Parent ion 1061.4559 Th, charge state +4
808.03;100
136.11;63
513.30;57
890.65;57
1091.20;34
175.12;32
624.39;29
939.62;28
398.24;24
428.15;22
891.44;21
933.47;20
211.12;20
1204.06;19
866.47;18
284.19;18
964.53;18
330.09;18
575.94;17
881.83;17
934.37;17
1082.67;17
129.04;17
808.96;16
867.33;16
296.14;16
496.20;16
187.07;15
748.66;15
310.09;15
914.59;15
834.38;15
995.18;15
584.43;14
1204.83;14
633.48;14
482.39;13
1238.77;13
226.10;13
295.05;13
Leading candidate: no confident match

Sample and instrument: The sample was obtained from Mus musculus. The data come from Orbitrap Fusion Lumos. Low-resolution MS/MS; allow 0.5 m/z on fragment masses.